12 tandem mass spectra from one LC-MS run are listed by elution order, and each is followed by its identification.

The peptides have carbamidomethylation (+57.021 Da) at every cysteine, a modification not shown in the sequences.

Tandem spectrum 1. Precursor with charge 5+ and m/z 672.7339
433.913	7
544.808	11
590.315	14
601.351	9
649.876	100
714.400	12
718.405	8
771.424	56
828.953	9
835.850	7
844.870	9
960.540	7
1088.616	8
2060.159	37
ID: GGETNSSGEEIRESNASINEPLGANKKPSGTTK
P(correct): 90%
Calculated mass: 3358.6237 Da; Intensity explained: 77%; Bond coverage: 8 of 32; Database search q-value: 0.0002; Residues the ladder does not order: G1-I18, G23-A24, N25-K26, P28-K33
Labelled peaks: y_6 590.315; y_7 718.405; y_9 960.540; y_11 1088.616; y_11^2+ 544.808; y_12^2+ 601.351; y_13^2+ 649.876; y_14^2+ 714.400; y_15^2+ 771.424

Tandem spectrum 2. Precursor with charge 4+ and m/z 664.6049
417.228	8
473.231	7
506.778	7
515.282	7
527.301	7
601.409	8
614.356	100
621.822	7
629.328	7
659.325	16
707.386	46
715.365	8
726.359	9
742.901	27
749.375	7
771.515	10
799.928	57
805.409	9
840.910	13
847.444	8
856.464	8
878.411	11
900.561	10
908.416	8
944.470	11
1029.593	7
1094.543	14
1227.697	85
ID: VDKKEDTQLNAGEPTEEGIKNVIK
P(correct): 90%
Calculated mass: 2654.3763 Da; Intensity explained: 78%; Bond coverage: 10 of 23; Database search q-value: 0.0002; Residues the ladder does not order: V1-D6, T7-Q8, G12-E13, P14-T15, G18-I19, K20-K24
Labelled peaks: y_5 601.409; y_7 771.515; y_8 900.561; y_9 1029.593; y_11 1227.697; y_11^2+ 614.356; y_13^2+ 707.386; y_14^2+ 742.901; y_15^2+ 799.928; y_16^2+ 856.464; b_6 715.365; b_8 944.470; b_11^2+ 621.822; b_16^2+ 878.411; y_9-17^2+ 506.778; y_16-18^2+ 847.444

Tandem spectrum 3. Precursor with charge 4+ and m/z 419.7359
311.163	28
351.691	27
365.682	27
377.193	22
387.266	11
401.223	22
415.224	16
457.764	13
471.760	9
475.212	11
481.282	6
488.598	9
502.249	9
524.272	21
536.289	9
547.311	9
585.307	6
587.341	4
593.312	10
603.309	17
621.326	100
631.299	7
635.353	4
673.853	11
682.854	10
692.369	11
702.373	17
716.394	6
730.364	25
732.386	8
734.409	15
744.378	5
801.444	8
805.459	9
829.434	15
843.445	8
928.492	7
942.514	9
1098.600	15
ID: LVVEHGLGHLPFTEK
P(correct): 99%
Calculated mass: 1674.9093 Da; Intensity explained: 48%; Bond coverage: 9 of 14; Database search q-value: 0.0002; Residues the ladder does not order: L1-V2, E4-H5, F12-K15
Labelled peaks: y_4 524.272; y_5 621.326; y_5^2+ 311.163; y_6 734.409; y_8 928.492; y_10 1098.600; y_12^2+ 682.854; y_13^2+ 732.386; y_13^3+ 488.598; b_6 635.353; b_8 805.459; b_9 942.514; b_9^2+ 471.760; y_5-18 603.309; y_6-18 716.394; y_12-18^2+ 673.853

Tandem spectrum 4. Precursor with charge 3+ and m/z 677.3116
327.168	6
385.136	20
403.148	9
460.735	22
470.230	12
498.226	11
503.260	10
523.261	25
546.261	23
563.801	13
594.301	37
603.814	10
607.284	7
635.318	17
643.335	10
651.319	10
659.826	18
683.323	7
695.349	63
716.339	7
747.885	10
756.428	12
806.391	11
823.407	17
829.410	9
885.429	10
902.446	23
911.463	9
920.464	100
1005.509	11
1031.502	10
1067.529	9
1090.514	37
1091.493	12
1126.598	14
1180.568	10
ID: ETGDIYSTNEPQTAFNSR
P(correct): 90%
Calculated mass: 2028.9025 Da; Intensity explained: 53%; Bond coverage: 6 of 17; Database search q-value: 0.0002; Residues the ladder does not order: E1-D4, I5-E10, F15-R18
Labelled peaks: y_4 523.261; y_5 594.301; y_6 695.349; y_7 823.407; y_8 920.464; y_8^2+ 460.735; b_4 403.148; y_8-18 902.446; y_9-18 1031.502; b_4-18 385.136; b_5-18 498.226; int PQT 327.168

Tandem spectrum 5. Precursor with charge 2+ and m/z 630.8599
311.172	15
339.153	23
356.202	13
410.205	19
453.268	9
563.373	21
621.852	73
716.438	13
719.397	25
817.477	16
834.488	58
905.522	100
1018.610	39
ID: QNIAVGDIFKR
P(correct): 90%
Calculated mass: 1259.6986 Da; Intensity explained: 82%; Bond coverage: 4 of 10; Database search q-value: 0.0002; Residues the ladder does not order: Q1-N2, V5-D7, I8-R11
Labelled peaks: y_4 563.373; y_7 834.488; y_8 905.522; y_8^2+ 453.268; y_9 1018.610; b_3 356.202; y_7-17 817.477; b_4-17 410.205; precursor-18^2+ 621.852

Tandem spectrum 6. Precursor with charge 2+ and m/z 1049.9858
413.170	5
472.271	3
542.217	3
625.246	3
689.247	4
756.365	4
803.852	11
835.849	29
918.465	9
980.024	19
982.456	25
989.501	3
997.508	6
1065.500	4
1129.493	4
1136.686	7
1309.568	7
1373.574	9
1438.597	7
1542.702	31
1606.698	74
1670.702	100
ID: TTILPAEDEM[Oxidation]PEIM[Oxidation]DSFK
P(correct): 90%
Calculated mass: 2097.9486 Da; Intensity explained: 78%; Bond coverage: 5 of 17; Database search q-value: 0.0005; Residues the ladder does not order: T1-L4, P5-E7, D8-E9, P11-E12, I13-K18
Labelled peaks: y_6 756.365; y_8 982.456; y_9 1129.493; y_11 1373.574; y_14 1670.702; y_14^2+ 835.849; y_8-64 918.465; y_9-64 1065.500; y_11-64 1309.568; y_14-64 1606.698; y_14-64^2+ 803.852; int PAED 413.170; int PAEDEM[Oxidation] 689.247

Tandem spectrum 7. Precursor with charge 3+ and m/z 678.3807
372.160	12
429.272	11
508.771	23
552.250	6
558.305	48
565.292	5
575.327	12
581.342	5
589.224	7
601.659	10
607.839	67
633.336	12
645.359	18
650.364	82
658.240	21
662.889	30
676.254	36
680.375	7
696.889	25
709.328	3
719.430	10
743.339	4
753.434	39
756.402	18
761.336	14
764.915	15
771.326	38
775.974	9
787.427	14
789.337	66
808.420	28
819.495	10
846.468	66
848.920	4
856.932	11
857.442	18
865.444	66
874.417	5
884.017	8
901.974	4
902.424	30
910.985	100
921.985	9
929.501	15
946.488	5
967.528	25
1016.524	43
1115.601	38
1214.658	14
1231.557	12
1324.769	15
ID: VLEWLKDRAEIQYITR
P(correct): 90%
Calculated mass: 2032.1106 Da; Intensity explained: 25%; Bond coverage: 7 of 15; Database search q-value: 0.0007; Residues the ladder does not order: K6-D7, R8-I11, Q12-R16
Labelled peaks: y_5 680.375; y_9^2+ 575.327; y_11^2+ 696.889; y_12^2+ 753.434; y_13^2+ 846.468; y_14^2+ 910.985; y_15^2+ 967.528; y_15^3+ 645.359; y_14-18^2+ 901.974

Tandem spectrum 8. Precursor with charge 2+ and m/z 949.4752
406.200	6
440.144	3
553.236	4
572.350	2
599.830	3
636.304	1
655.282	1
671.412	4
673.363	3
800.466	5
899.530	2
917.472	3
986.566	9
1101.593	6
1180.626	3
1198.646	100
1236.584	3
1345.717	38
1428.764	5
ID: IEYM[Oxidation]FPDSVEVQGLVR
P(correct): 99%
Calculated mass: 1896.9292 Da; Intensity explained: 92%; Bond coverage: 8 of 15; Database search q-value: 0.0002; Residues the ladder does not order: I1-Y3, E10-V11, Q12-R16
Labelled peaks: y_5 572.350; y_7 800.466; y_8 899.530; y_9 986.566; y_10 1101.593; y_11 1198.646; y_11^2+ 599.830; y_12 1345.717; y_12^2+ 673.363; b_3 406.200; b_4 553.236; y_11-18 1180.626; b_5-64 636.304; precursor-64^2+ 917.472

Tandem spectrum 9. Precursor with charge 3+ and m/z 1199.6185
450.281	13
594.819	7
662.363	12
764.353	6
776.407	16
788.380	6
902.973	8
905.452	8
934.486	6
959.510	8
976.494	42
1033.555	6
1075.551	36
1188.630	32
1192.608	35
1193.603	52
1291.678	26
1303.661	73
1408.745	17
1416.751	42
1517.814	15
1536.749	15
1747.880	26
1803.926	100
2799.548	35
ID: [Gln->pyro-Glu]-QSWDGPKPISIVGSTGSIGTQTLDIVAENPDKFR
P(correct): 90%
Calculated mass: 3595.8158 Da; Intensity explained: 83%; Bond coverage: 14 of 33; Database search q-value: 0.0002; Residues the ladder does not order: Q1-I11, G13-T15, G16-I18, G19-Q21, P30-D31, K32-R34
Labelled peaks: y_3 450.281; y_5 662.363; y_6 776.407; y_7 905.452; y_8 976.494; y_9 1075.551; y_10 1188.630; y_10^2+ 594.819; y_11 1303.661; y_12 1416.751; y_13 1517.814; y_16 1803.926; b_11 1192.608; b_12 1291.678; b_15 1536.749; b_16-18^2+ 788.380; precursor-18^3+ 1193.603

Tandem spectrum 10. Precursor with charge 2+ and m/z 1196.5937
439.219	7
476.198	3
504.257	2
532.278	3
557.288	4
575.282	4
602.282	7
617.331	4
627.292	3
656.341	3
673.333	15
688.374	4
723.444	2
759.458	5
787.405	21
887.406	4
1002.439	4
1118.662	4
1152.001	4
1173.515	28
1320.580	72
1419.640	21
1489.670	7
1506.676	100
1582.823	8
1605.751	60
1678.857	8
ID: VVITGM[Oxidation]GLVSVFGNDVDAYYEK
P(correct): 90%
Calculated mass: 2391.1668 Da; Intensity explained: 78%; Bond coverage: 10 of 21; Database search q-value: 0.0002; Residues the ladder does not order: V1-M6, G7-L8, G13-N14, V16-A18, Y20-K22
Labelled peaks: y_3 439.219; y_4 602.282; y_7 887.406; y_8 1002.439; y_10 1173.515; y_11 1320.580; y_12 1419.640; y_13 1506.676; y_14 1605.751; b_6 617.331; y_13-17 1489.670; b_7-18 656.341; b_8-64 723.444

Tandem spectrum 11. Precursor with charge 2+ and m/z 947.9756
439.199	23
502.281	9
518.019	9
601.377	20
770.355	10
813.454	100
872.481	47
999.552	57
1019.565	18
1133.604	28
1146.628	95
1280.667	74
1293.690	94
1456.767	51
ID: FYQYFFSVPDVDVIR
P(correct): 90%
Calculated mass: 1893.9301 Da; Intensity explained: 69%; Bond coverage: 6 of 14; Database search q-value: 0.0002; Residues the ladder does not order: F1-Q3, S7-V8, P9-D10, V11-R15
Labelled peaks: y_5 601.377; y_7 813.454; y_9 999.552; y_10 1146.628; y_11 1293.690; y_12 1456.767; b_3 439.199

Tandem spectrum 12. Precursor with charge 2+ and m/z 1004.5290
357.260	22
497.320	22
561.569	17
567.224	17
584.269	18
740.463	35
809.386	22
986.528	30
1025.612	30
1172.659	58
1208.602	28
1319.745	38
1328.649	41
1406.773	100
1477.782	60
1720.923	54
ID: SSIGGEASFFDAVAAQIIPK
P(correct): 90%
Calculated mass: 2007.0313 Da; Intensity explained: 66%; Bond coverage: 7 of 19; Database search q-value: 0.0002; Residues the ladder does not order: S1-I3, G4-E6, D11-V13, A14-K20
Labelled peaks: y_7 740.463; y_10 1025.612; y_11 1172.659; y_12 1319.745; y_13 1406.773; y_14 1477.782; y_17 1720.923; b_7-18 584.269

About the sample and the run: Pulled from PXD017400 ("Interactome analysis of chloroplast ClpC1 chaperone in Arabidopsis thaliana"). Species of origin: Arabidopsis thaliana. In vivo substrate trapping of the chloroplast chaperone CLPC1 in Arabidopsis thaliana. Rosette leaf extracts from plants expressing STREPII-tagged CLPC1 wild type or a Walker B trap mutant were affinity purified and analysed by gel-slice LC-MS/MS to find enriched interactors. Protein cleavage by trypsin. These spectra were measured on Q Exactive.